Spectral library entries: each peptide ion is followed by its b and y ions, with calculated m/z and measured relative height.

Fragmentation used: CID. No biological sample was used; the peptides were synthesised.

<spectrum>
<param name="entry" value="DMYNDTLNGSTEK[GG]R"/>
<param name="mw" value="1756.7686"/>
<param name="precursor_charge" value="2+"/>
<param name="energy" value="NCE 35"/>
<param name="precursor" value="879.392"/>
<mz_array>410.138 417.257 524.181 546.299 560.291 617.805 639.208 647.347 674.826 734.379 740.256 756.358 791.401 792.336 853.340 905.444 967.383 1018.528 1024.404 1119.575 1234.602 1341.526 1348.645 1511.708 1583.664</mz_array>
<intensity_array>0.07 0.24 0.07 0.14 0.03 0.04 0.20 0.22 0.18 0.31 0.25 0.52 1.00 0.14 0.49 0.41 0.06 0.20 0.04 0.21 0.12 0.03 0.07 0.01 0.06</intensity_array>
<ion>"b3" "y2" "b4" "y3" "y9 2+" "y10 2+" "b5" "y4" "y11 2+" "y5" "b6" "y12 2+" "y6" "b13 2+" "b7" "y7" "b8" "y8" "b9" "y9" "y10" "b12" "y11" "y12" "b13"</ion>
</spectrum>

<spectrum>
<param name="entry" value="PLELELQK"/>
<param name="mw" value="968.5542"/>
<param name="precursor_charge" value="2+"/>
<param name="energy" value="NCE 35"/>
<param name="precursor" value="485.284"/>
<mz_array>147.113 211.144 275.171 340.187 388.255 436.758 453.271 517.298 582.313 630.382 695.397 759.425 823.456 872.509</mz_array>
<intensity_array>0.02 0.26 0.02 0.17 0.10 0.02 0.08 0.11 0.09 0.30 0.06 1.00 0.06 0.22</intensity_array>
<ion>"y1" "b2" "y2" "b3" "y3" "y7 2+" "b4" "y4" "b5" "y5" "b6" "y6" "b7" "y7"</ion>
</spectrum>

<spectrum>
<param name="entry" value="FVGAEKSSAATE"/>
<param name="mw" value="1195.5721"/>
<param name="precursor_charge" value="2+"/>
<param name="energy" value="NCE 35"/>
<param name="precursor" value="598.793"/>
<mz_array>247.144 249.108 304.166 320.145 347.174 375.203 391.182 411.696 474.743 475.725 478.214 504.245 525.259 565.246 632.340 693.341 719.372 806.404 822.384 877.441 893.421 948.479 950.443 1049.526</mz_array>
<intensity_array>0.18 0.20 0.05 0.04 0.02 0.05 0.02 0.01 0.07 0.07 0.02 0.11 0.39 0.04 0.06 0.09 0.02 0.10 0.16 0.17 0.05 0.43 1.00 0.19</intensity_array>
<ion>"b2" "y2" "b3" "y3" "y7 2+" "b4" "y4" "y8 2+" "b10 2+" "y10 2+" "y5" "b5" "y11 2+" "y6" "b6" "y7" "b7" "b8" "y8" "b9" "y9" "b10" "y10" "b11"</ion>
</spectrum>

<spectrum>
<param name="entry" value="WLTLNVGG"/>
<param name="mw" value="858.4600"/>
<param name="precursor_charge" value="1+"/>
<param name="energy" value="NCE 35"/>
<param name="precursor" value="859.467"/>
<mz_array>300.171 346.172 401.218 459.256 514.302 560.304 628.345 727.414 784.435</mz_array>
<intensity_array>0.03 0.03 0.06 0.04 0.05 0.12 0.14 1.00 0.12</intensity_array>
<ion>"b2" "y4" "b3" "y5" "b4" "y6" "b5" "b6" "b7"</ion>
</spectrum>

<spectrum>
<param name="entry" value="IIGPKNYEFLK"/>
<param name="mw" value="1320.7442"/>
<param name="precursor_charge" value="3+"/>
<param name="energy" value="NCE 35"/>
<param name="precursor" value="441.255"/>
<mz_array>227.175 312.197 407.265 519.785 531.785 536.308 548.295 604.837 699.371</mz_array>
<intensity_array>0.08 0.02 0.03 0.06 0.01 0.03 1.00 0.20 0.04</intensity_array>
<ion>"b2" "b6 2+" "y3" "y8 2+" "b9 2+" "y4" "y9 2+" "y10 2+" "y5"</ion>
</spectrum>

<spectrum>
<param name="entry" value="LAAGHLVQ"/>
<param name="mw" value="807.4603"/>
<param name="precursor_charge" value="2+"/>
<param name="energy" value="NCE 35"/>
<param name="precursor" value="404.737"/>
<mz_array>147.076 185.128 246.145 248.648 256.166 277.158 282.169 313.187 331.703 348.195 359.229 450.246 496.288 553.309 563.330 624.346 662.398 695.383</mz_array>
<intensity_array>0.29 0.36 0.06 0.02 0.03 0.02 0.01 0.06 0.03 0.10 0.04 0.04 0.03 0.10 0.09 1.00 0.81 0.15</intensity_array>
<ion>"y1" "b2" "y2" "y4 2+" "b3" "y5 2+" "b6 2+" "b4" "b7 2+" "y7 2+" "y3" "b5" "y4" "y5" "b6" "y6" "b7" "y7"</ion>
</spectrum>

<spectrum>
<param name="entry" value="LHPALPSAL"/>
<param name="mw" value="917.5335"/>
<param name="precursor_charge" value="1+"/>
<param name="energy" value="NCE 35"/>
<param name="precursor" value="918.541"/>
<mz_array>387.224 419.240 500.308 532.324 629.377 668.398 716.409 787.446 805.457</mz_array>
<intensity_array>0.28 0.11 0.10 0.79 0.02 1.00 0.04 0.42 0.08</intensity_array>
<ion>"y4" "b4" "y5" "b5" "b6" "y7" "b7" "b8" "y8"</ion>
</spectrum>

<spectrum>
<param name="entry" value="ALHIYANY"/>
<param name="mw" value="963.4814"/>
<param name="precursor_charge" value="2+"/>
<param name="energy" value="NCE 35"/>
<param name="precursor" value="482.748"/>
<mz_array>182.081 296.124 322.187 335.190 367.161 392.211 435.271 530.225 598.335 643.309 669.372 783.415</mz_array>
<intensity_array>0.51 0.15 0.03 0.02 0.07 0.20 0.06 0.05 0.14 0.02 0.30 1.00</intensity_array>
<ion>"y1" "y2" "b3" "b6 2+" "y3" "b7 2+" "b4" "y4" "b5" "y5" "b6" "b7"</ion>
</spectrum>

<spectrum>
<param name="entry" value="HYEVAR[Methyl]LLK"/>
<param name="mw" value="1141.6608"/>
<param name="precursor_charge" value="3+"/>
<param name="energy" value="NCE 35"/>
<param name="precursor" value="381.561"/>
<mz_array>147.113 265.124 301.130 357.255 373.281 385.701 421.777 430.172 442.243 498.785 503.308 529.241 543.398 614.435 713.503 883.478</mz_array>
<intensity_array>0.08 0.02 0.13 0.15 0.01 0.07 0.12 0.04 0.37 1.00 0.29 0.02 0.01 0.02 0.02 0.01</intensity_array>
<ion>"y1" "b4 2+" "b2" "y6 2+" "y3" "b6 2+" "y7 2+" "b3" "b7 2+" "b8 2+" "y8 2+" "b4" "y4" "y5" "y6" "b7"</ion>
</spectrum>

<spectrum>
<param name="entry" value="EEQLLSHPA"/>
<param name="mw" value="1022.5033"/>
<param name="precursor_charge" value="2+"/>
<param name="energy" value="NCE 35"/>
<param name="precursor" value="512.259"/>
<mz_array>187.108 259.092 324.167 383.216 387.151 411.199 467.735 500.235 524.283 613.319 637.367 700.351 765.425 837.410</mz_array>
<intensity_array>0.10 0.02 0.31 0.06 0.03 1.00 0.18 0.06 0.84 0.11 0.19 0.10 0.08 0.06</intensity_array>
<ion>"y2" "b2" "y3" "y7 2+" "b3" "y4" "b8 2+" "b4" "y5" "b5" "y6" "b6" "y7" "b7"</ion>
</spectrum>

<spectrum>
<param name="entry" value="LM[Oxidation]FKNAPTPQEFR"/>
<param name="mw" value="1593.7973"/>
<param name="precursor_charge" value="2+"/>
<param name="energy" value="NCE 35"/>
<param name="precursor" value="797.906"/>
<mz_array>261.127 322.187 408.195 451.230 473.243 530.265 536.290 572.795 579.289 594.312 637.316 650.333 667.846 676.341 710.850 721.370 741.364 777.389 874.442 919.471 945.479 1059.522 1144.582 1187.617 1273.625 1334.685 1420.693</mz_array>
<intensity_array>0.06 0.12 0.07 0.04 0.01 0.01 0.04 0.01 0.02 0.11 0.01 0.10 0.34 0.30 0.02 0.26 0.06 0.06 1.00 0.07 0.41 0.80 0.02 0.08 0.09 0.09 0.08</intensity_array>
<ion>"b2" "y2" "b3" "y3" "y8 2+" "y9 2+" "b4" "b10 2+" "y4" "y10 2+" "b11 2+" "b5" "y11 2+" "y5" "b12 2+" "b6" "y12 2+" "y6" "y7" "b8" "y8" "y9" "b10" "y10" "b11" "y11" "b12"</ion>
</spectrum>

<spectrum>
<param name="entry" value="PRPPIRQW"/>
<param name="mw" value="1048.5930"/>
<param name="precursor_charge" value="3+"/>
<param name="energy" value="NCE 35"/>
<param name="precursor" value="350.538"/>
<mz_array>176.111 205.097 224.637 254.161 281.179 301.674 333.156 350.200 351.214 359.230 398.727 423.259 476.777 489.257 602.341 699.394</mz_array>
<intensity_array>0.01 0.11 0.18 0.35 0.20 0.03 1.00 0.01 0.10 0.20 0.70 0.38 0.28 0.77 0.10 0.03</intensity_array>
<ion>"b3 2+" "y1" "b4 2+" "b2" "b5 2+" "y4 2+" "y2" "y5 2+" "b3" "b6 2+" "y6 2+" "b7 2+" "y7 2+" "y3" "y4" "y5"</ion>
</spectrum>